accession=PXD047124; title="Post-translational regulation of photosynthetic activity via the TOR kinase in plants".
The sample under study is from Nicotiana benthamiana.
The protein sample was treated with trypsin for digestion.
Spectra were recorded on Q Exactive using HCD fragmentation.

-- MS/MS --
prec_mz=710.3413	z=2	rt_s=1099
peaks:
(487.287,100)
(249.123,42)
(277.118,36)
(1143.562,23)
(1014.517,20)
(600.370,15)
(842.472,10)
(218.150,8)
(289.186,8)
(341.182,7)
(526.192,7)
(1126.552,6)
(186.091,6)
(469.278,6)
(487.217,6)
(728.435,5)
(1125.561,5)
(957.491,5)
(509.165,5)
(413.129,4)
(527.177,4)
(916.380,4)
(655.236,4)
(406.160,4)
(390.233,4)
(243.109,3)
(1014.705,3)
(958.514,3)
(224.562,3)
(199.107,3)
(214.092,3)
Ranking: {"FEEGDNQIPTAAK": "99%"}
Mods: none; Molecular formula: C61H94N16O23; Theoretical neutral mass: 1418.6678 Da; Precursor error: +0.2 ppm; Share of listed intensity explained: 84%; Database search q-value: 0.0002; Order taken from the database: F1-E2, A12-K13
Fragment matches: 218.150: y2; 289.186: y3; 390.233: y4; 487.287: y5; 600.370: y6; 728.435: y7; 842.472: y8; 957.491: y9; 1014.517: y10; 1143.562: y11; 277.118: b2; 406.160: b3; 469.278: y5-H2O; 1125.561: y11-H2O; 249.123: a2; 199.107: internal-PT; 243.109: internal-NQ; 341.182: internal-PTAA